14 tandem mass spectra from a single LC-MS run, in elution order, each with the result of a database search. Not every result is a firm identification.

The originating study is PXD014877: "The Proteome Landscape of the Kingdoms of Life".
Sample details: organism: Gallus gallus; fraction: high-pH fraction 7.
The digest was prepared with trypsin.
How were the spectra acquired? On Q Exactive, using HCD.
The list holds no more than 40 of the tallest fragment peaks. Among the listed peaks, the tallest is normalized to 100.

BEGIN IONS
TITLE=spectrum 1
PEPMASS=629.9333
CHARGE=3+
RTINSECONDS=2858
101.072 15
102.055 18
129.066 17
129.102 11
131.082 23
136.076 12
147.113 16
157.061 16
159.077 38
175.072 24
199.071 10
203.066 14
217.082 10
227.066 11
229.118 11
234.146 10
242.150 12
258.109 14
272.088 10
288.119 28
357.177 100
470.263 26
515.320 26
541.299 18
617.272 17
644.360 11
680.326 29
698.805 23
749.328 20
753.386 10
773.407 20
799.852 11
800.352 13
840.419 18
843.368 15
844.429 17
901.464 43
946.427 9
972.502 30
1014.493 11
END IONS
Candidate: N(+0.98)SSTTYSAEHEPESGYK, fairly confident
What each peak is: y6+ = 680.326, int SAE = 288.119, a2+ = 175.072, y12++ = 698.805, y13++ = 749.328, immonium E = 102.055, y11++ = 617.272, y1+ = 147.113, y15++ = 843.368, b2+ = 203.066, y14++ iso1 = 800.352, immonium Y = 136.076, y1-H2O+ = 129.102, y14++ = 799.852, b3-H2O+ = 272.088, y8+ = 946.427

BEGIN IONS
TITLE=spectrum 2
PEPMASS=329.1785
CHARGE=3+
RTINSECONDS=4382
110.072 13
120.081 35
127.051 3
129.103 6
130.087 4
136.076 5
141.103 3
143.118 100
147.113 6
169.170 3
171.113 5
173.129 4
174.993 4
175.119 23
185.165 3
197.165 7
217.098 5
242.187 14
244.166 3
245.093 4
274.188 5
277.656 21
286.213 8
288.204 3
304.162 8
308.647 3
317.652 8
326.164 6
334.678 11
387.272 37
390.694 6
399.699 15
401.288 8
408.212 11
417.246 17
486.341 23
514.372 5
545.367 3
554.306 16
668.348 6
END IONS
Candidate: GIFNHLER, confident
What each peak is: a2+ = 143.118, immonium F = 120.081, y1+ = 175.119, y4++ = 277.656, y3+ = 417.246, y4+ = 554.306, y6-NH3++ = 399.699, immonium H = 110.072, y5++ = 334.678, y6++ = 408.212, y2+ = 304.162, y5-NH3++ = 326.164, y5+ = 668.348, b2+ = 171.113

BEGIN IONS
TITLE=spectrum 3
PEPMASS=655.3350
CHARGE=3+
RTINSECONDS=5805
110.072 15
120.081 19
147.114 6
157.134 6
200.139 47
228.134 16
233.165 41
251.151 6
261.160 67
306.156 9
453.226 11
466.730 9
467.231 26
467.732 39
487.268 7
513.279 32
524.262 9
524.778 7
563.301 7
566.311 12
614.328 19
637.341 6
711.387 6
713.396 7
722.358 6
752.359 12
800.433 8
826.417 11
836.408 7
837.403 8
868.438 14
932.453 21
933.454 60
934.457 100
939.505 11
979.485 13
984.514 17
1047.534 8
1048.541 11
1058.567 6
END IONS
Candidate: NIVETHGLDPSSVTPSGPR picked at isotope +1, fairly confident
What each peak is: a2+ = 200.139, y5+ = 513.279, y6+ = 614.328, y10+ = 984.514, b2+ = 228.134, immonium H = 110.072, y17++ = 868.438, b9+ = 979.485, y8+ = 800.433, y7+ = 713.396

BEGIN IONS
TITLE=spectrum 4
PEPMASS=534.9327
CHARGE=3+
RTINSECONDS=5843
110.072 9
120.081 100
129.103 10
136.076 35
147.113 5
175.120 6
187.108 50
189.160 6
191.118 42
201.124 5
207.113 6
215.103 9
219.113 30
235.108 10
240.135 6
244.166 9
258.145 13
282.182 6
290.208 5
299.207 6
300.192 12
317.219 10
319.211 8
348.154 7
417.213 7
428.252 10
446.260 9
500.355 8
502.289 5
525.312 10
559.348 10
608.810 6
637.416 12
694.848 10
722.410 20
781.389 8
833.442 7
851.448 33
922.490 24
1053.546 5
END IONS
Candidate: DVATYSK(+57.02)YLTC(+57.02)PK, leaning
What each peak is: a2+ = 187.108, immonium Y = 136.076, a3+ = 258.145, y1-H2O+ = 129.103, y11++ = 694.848, b2+ = 215.103, y2+ = 244.166, y6+ = 781.389, y9++ = 608.810, y1+ = 147.113, y8+ = 1053.546

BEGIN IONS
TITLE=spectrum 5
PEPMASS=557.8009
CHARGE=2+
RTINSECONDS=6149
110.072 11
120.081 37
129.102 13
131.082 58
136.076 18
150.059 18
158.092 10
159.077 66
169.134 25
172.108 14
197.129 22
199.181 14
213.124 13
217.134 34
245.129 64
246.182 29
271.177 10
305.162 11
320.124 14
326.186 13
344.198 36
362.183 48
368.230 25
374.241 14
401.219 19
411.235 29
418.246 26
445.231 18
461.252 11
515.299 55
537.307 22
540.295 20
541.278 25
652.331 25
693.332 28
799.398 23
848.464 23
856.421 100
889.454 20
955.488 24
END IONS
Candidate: LTHLGSAVSVM, tentative; else PKAAAEERSR, doubtful
What each peak is (first sequence): b9-H2O+ = 848.464, b2-H2O+ = 197.129, y1+ = 150.059, immonium H = 110.072

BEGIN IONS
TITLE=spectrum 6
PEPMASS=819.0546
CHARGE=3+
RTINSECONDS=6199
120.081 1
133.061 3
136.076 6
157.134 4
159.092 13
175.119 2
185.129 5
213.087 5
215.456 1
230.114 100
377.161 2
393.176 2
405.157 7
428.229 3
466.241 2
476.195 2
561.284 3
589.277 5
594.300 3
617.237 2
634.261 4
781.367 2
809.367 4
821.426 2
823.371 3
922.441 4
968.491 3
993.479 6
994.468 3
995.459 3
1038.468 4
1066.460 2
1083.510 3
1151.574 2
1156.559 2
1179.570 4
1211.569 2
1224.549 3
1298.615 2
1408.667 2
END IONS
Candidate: EVGAHSNGAVAYSQDFNIQYQR picked at isotope +1, confident
What each peak is: b11+ = 993.479, immonium Y = 136.076, b10+ = 922.441, y7+ = 968.491, y4+ = 594.300, y8+ = 1083.510, b9+ = 823.371, y10+ = 1298.615, y6+ = 821.426, y9+ = 1211.569, y1+ = 175.119, y3+ = 466.241, immonium F = 120.081

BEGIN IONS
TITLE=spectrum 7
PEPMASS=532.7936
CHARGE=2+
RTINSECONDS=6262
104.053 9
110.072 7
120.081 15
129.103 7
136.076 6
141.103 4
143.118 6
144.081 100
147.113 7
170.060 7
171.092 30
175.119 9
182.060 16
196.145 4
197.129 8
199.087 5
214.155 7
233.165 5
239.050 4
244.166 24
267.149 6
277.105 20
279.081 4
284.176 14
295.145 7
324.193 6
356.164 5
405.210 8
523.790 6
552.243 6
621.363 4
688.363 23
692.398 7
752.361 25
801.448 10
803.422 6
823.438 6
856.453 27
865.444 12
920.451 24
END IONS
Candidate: QLMATYLPK, fairly confident
What each peak is: y2+ = 244.166, immonium M = 104.053, y6+ = 692.398, y1+ = 147.113, a2+ = 214.155, y1-H2O+ = 129.103, precursor-H2O++ = 523.790, y7+ = 823.438, immonium Y = 136.076, b3-NH3+ = 356.164, y5+ = 621.363

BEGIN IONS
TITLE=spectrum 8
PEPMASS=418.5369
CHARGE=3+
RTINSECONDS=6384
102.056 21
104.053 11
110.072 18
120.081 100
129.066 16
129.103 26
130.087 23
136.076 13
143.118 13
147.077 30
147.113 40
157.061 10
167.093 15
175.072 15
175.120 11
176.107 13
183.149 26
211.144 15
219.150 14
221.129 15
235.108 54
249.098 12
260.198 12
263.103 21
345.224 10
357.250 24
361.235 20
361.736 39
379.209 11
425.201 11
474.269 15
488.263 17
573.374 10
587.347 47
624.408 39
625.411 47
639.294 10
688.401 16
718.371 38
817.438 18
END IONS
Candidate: SSDFVMVH(+57.02)FK, leaning
What each peak is: immonium F = 120.081, y1+ = 147.113, y5+ = 718.371, a2+ = 147.077, y1-H2O+ = 129.103, y1-NH3+ = 130.087, immonium H = 110.072, y6+ = 817.438, y3+ = 488.263, b2+ = 175.072, immonium M = 104.053, b2-H2O+ = 157.061

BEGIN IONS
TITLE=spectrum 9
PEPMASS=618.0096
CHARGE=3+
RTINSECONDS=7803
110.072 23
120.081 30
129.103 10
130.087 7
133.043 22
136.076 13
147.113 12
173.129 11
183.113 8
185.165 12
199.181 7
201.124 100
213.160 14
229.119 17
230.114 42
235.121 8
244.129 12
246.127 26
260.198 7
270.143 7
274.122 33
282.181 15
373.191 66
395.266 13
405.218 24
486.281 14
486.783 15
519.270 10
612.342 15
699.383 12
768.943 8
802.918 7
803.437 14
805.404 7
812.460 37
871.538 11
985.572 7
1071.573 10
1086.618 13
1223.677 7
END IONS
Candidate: DLSSIIHTNPSLK(+57.02)ELK, leaning; else DLSSIIHTNPSLKE(+57.02)LK, doubtful
What each peak is (first sequence): a2+ = 201.124, y14++ = 812.460, immonium H = 110.072, b2+ = 229.119, y10++ = 612.342, y9+ = 1086.618, y1+ = 147.113, y1-H2O+ = 129.103, y13++ = 768.943, y8+ = 985.572, y2+ = 260.198, y10+ = 1223.677, y1-NH3+ = 130.087

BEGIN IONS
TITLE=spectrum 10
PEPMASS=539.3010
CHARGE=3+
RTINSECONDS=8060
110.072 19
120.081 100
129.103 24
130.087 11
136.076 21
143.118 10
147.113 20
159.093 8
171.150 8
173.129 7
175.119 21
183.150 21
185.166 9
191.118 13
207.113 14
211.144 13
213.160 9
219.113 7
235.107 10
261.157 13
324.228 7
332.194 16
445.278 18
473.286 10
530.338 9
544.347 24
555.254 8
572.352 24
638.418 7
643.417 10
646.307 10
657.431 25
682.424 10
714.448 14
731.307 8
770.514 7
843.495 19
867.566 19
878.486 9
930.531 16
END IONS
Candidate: FAENQGTPLLVIANK picked at isotope +1, confident
What each peak is: immonium F = 120.081, y6+ = 657.431, y5+ = 544.347, y1-H2O+ = 129.103, int PL-CO = 183.150, y1+ = 147.113, y8+ = 867.566, y4+ = 445.278, y3+ = 332.194, int PL = 211.144, y2+ = 261.157, a2+ = 191.118, y1-NH3+ = 130.087, int LV = 213.160, int LV-CO = 185.166, b7-NH3+ = 731.307, b2+ = 219.113, y7+ = 770.514, int PLL = 324.228

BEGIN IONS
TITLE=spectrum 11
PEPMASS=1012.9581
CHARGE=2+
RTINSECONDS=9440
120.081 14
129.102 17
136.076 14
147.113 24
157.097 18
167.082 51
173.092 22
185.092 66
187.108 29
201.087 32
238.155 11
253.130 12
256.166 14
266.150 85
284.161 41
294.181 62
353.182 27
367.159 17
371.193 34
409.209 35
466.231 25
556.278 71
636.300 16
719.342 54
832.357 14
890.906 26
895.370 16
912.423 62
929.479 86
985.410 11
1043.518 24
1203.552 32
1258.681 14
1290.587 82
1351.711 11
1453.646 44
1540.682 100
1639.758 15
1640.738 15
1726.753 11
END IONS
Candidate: AEPSVSYSC(+57.02)NPLYFDFK picked at isotope +1, confident
What each peak is: y12+ = 1540.682, y7+ = 929.479, int PSV-H2O = 266.150, y10+ = 1290.587, y4+ = 556.278, int PS = 185.092, y15++ = 912.423, y2+ = 294.181, y5+ = 719.342, int PS-H2O = 167.082, y11+ = 1453.646, int PSV = 284.161, y3+ = 409.209, int PSVS = 371.193, y9+ = 1203.552, b2+ = 201.087, int SV = 187.108, b5-H2O+ = 466.231, y1+ = 147.113, y8+ = 1043.518, a2+ = 173.092, int PS-CO = 157.097, b4-H2O+ = 367.159, y1-H2O+ = 129.102, int PLYFD = 636.300, y13+ = 1639.758, immonium F = 120.081, immonium Y = 136.076

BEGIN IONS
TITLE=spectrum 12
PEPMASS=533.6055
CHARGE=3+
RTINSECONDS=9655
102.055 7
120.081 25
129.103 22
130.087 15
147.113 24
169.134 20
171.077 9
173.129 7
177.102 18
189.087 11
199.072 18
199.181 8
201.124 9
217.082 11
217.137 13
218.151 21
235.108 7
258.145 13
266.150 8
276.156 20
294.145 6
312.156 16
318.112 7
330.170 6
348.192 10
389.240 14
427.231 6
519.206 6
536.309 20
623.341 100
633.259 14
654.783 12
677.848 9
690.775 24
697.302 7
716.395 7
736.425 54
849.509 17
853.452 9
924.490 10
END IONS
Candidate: LMADMLAHVEELAR, tentative; else LMADMLAHVEEIAR, tentative
What each peak is (first sequence): a2+ = 217.137, y8+ = 924.490, y7+ = 853.452, y12++ = 677.848, y6+ = 716.395, immonium E = 102.055, y7++ = 427.231

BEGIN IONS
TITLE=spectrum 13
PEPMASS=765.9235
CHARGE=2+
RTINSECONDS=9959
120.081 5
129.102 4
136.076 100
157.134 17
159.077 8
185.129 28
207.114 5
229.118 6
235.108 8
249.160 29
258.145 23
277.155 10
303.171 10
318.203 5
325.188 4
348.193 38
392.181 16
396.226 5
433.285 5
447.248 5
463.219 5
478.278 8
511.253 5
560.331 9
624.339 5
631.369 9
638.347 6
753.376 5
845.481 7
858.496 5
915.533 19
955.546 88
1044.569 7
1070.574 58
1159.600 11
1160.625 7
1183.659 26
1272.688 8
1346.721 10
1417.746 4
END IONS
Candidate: TGVLDEPC(+57.02)IATILK picked at isotope +1, leaning
What each peak is: b3+ = 258.145, y8+ = 915.533, y10+ = 1159.600, b2+ = 159.077, y11+ = 1272.688, y9+ = 1044.569, y1-H2O+ = 129.102

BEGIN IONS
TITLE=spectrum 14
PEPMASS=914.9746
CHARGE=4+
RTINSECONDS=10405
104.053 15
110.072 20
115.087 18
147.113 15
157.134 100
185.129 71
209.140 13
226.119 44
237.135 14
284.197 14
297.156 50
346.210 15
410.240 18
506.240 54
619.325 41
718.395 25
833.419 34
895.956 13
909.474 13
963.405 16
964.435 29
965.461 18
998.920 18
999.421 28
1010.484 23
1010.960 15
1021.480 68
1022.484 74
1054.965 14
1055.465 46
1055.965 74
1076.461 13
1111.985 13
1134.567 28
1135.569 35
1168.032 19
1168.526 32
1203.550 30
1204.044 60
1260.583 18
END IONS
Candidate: unassigned